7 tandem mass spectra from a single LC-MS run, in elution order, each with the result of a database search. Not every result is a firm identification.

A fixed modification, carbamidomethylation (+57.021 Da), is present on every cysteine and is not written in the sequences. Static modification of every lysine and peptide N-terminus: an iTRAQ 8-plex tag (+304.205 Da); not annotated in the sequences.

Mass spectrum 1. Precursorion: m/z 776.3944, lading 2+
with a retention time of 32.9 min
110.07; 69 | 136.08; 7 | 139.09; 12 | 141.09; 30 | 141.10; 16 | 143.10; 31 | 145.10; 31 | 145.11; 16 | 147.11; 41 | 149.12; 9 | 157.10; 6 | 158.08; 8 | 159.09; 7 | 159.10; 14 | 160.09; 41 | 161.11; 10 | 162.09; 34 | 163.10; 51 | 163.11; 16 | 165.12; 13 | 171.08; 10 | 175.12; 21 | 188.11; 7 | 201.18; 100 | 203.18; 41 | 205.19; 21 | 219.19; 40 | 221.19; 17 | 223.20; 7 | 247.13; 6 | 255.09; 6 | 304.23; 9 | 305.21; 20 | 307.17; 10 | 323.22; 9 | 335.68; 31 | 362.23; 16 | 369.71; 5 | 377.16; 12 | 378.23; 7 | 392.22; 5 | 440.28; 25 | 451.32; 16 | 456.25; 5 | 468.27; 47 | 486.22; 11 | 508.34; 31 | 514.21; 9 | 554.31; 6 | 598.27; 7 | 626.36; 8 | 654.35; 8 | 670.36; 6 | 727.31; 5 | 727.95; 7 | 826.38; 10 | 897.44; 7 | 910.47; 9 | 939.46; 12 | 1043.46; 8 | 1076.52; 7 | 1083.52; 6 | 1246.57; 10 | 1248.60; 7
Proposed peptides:
#1 YWCNDGK selected as M+1: 0.45
Observed mass: 1550.774 Da (M+1 peak)
Peak identities:
451.32	y1
508.34	y2
897.44	y5
1083.52	y6
468.27	b1
654.35	b2
1043.46	b5
440.28	a1
626.36	a2
136.08	immonium Y
159.09	immonium W

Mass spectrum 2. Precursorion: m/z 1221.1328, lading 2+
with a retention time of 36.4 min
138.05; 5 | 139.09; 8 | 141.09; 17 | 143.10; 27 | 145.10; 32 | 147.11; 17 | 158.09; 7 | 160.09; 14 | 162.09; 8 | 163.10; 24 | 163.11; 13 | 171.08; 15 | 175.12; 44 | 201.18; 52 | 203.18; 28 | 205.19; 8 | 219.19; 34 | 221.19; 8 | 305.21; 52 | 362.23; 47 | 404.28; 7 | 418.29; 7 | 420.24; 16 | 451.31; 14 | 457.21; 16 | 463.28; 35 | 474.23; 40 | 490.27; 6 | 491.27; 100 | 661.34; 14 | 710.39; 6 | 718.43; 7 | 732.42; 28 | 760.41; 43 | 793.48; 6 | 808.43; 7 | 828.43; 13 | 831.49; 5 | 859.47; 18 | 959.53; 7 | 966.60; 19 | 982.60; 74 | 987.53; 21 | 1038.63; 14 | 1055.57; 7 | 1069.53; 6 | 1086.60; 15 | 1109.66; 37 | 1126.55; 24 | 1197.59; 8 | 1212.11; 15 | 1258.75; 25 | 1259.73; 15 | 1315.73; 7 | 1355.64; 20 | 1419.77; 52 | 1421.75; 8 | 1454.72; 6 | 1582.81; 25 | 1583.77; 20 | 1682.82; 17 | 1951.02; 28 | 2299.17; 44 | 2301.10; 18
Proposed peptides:
#1 GEP[+15.9949]GVVGAVGTAGPSGPSGLP[+15.9949]GER: 0.75
Observed mass: 2440.251 Da
Peak identities:
175.12	y1
474.23	y4
828.43	y8
1069.53	y11
1126.55	y12
1197.59	y13
1355.64	y15
1454.72	y16
1582.81	y18
1951.02	y22
362.23	b1
491.27	b2
661.34	b4
760.41	b5
859.47	b6
987.53	b8
1086.60	b9
1315.73	b12
158.09	y1-NH3
457.21	y4-NH3
463.28	a2
732.42	a5
831.49	a6
1212.11	prec-H2O 2+
171.08	int. P[+15.9949]G

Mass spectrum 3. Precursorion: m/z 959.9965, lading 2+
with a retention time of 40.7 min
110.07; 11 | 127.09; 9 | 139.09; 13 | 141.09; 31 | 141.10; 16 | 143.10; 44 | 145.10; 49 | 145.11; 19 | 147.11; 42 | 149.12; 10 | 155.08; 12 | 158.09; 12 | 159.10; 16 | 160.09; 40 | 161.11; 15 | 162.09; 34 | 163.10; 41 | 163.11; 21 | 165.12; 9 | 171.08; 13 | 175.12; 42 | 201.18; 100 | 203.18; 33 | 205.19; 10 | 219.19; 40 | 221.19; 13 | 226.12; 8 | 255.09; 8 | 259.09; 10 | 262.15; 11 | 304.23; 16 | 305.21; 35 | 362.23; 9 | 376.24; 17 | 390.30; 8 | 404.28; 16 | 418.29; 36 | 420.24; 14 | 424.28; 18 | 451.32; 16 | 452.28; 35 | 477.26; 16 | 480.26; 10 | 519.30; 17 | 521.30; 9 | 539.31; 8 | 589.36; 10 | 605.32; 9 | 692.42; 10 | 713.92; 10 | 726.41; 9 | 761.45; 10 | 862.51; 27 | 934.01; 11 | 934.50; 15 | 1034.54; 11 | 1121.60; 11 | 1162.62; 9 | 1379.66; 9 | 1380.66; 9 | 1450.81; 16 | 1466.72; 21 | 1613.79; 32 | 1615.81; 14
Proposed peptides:
#1 FSGSNSGN[+0.9840]TATLTISR selected as M+1: 0.80
Observed mass: 1917.978 Da (M+1 peak)
Peak identities:
175.12	y1
262.15	y2
589.36	y5
761.45	y7
862.51	y8
1034.54	y10
1121.60	y11
1379.66	y14
1466.72	y15
452.28	b1
539.31	b2
158.09	y1-NH3
480.26	y9-H2O 2+
521.30	b2-H2O
424.28	a1
305.21	cleaved tag
1380.66	y14 13C

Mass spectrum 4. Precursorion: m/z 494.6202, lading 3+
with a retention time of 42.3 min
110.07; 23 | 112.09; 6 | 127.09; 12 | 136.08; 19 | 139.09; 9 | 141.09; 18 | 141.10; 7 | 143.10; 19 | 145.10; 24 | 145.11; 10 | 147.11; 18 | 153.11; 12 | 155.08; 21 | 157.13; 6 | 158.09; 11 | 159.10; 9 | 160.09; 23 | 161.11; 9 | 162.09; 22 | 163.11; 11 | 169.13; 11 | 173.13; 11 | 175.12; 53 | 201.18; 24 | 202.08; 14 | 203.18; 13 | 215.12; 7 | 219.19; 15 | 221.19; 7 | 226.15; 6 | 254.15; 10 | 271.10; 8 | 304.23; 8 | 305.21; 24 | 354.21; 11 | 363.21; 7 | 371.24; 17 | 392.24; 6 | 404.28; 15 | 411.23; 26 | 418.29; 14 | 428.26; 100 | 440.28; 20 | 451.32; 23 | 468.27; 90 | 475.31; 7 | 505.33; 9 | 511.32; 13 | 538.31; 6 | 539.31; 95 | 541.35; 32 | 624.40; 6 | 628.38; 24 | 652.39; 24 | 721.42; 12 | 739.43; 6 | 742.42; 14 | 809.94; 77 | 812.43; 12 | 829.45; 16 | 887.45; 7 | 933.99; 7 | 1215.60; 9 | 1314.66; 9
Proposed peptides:
#1 YALSNSIGPVR selected as M+1: 0.99
Backbone bonds with an ion: 9 of 10 | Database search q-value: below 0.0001 | Observed mass: 1480.839 Da (M+1 peak) | Stretches of unproven order: P9-V10
Peak identities:
175.12	y1
371.24	y3
428.26	y4
541.35	y5
628.38	y6
742.42	y7
829.45	y8
468.27	b1
539.31	b2
652.39	b3
739.43	b4
158.09	y1-NH3
354.21	y3-NH3
411.23	y4-NH3
812.43	y8-NH3
721.42	b4-H2O
440.28	a1
511.32	a2
624.40	a3
127.09	int. GP-CO
155.08	int. GP
202.08	int. SN
254.15	int. GPV
112.09	immonium R-NH3
136.08	immonium Y

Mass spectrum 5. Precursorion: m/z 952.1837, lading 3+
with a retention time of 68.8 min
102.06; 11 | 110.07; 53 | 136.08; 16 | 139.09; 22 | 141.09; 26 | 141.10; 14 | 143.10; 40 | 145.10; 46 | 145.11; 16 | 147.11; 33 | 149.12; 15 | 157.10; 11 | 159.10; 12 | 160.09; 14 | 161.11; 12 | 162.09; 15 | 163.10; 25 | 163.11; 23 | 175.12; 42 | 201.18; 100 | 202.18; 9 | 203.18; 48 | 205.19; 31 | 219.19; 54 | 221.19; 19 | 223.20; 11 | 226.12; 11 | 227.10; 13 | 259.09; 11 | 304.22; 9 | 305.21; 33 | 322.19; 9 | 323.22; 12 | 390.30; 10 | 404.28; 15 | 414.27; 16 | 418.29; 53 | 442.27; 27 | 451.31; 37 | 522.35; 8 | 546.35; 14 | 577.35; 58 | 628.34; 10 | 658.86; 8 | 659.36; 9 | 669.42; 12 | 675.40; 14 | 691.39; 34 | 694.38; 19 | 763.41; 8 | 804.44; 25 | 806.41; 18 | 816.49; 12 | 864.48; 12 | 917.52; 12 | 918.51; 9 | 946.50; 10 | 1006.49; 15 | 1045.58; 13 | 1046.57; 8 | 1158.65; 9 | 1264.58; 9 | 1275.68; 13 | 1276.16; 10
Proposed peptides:
#1 LQEEIQLKEEAEN[+0.9840]NLAAFR: 0.75
#2 LQEEIQLKEEAENN[+0.9840]LAAFR: 0.20
The peaks do not settle the modification site.
Observed mass: 2853.529 Da
Peak identities, taking the likeliest candidate:
175.12	y1
322.19	y2
577.35	y5
691.39	y6
806.41	y7
1006.49	y9
1264.58	y11
418.29	b1
546.35	b2
675.40	b3
804.44	b4
917.52	b5
1045.58	b6
1158.65	b7
390.30	a1
946.50	prec-NH3 3+
102.06	immonium E

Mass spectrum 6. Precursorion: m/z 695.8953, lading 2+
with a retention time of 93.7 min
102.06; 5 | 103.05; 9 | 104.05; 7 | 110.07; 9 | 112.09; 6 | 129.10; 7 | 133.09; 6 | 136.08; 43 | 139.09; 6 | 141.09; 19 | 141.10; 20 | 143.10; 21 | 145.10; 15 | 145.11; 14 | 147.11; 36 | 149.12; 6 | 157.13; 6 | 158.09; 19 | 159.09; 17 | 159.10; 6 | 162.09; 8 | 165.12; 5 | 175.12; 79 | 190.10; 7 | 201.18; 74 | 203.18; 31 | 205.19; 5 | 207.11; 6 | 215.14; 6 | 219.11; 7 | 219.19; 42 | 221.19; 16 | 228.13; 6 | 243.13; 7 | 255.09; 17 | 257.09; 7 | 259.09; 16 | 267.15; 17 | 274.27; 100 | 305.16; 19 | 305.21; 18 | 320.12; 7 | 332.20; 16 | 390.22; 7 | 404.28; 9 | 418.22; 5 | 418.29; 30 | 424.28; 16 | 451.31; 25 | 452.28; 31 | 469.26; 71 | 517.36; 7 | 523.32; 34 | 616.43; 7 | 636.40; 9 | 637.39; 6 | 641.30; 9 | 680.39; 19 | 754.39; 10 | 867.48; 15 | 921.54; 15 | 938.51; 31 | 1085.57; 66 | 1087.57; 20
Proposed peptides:
#1 FALLGDFFR selected as M+1: 0.99
Backbone bonds with an ion: 6 of 8 | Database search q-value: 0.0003 | Observed mass: 1389.776 Da (M+1 peak) | Stretches of unproven order: G5-D6
Peak identities:
175.12	y1
469.26	y3
641.30	y5
754.39	y6
867.48	y7
938.51	y8
452.28	b1
523.32	b2
636.40	b3
921.54	b6
158.09	y1-NH3
305.16	y2-NH3
424.28	a1
320.12	int. GDF
112.09	immonium R-NH3

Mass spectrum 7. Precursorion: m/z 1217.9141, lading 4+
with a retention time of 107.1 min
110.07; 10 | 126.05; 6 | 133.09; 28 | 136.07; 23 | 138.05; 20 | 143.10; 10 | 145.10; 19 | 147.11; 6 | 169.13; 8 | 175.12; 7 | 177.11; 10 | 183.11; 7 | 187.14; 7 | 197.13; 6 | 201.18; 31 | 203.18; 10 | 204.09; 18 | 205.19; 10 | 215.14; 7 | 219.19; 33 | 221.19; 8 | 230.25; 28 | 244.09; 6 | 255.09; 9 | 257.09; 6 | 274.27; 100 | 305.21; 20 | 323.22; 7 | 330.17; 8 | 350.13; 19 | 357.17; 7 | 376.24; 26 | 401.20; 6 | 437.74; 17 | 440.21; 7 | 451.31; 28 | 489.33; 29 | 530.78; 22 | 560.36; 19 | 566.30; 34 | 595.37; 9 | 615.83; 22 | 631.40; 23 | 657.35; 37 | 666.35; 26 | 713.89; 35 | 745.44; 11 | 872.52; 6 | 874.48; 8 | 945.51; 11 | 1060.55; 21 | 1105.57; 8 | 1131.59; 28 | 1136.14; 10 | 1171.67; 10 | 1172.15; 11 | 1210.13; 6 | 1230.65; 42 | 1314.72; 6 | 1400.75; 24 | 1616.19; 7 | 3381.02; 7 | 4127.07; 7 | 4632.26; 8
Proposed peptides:
#1 AIAANEADAVTLDAGLVYDAYLAPNNLKPVVAEFYGSK selected as M+2: 0.85
Backbone bonds with an ion: 16 of 37 | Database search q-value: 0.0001 | Observed mass: 4867.627 Da (M+2 peak) | Stretches of unproven order: T11-L22, P24-K28, P29-V31, A32-Y35, G36-S37
Peak identities:
451.31	y1
595.37	y3
1105.57	y7
1400.75	y10
1136.14	y15 2+
1171.67	y16 2+
376.24	b1
489.33	b2
560.36	b3
631.40	b4
745.44	b5
874.48	b6
945.51	b7
1060.55	b8
1131.59	b9
1230.65	b10
244.09	int. DAG
330.17	int. TLD
350.13	int. YDA
357.17	int. ADAV
401.20	int. TLDA
136.07	immonium Y
305.21	cleaved tag

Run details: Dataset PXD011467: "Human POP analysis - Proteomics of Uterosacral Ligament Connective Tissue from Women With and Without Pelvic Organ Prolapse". The sample was obtained from Homo sapiens. The sample: material: uterosacral ligament connective tissue. Proteolytic enzyme: trypsin. What were the spectra measured on? Q Exactive.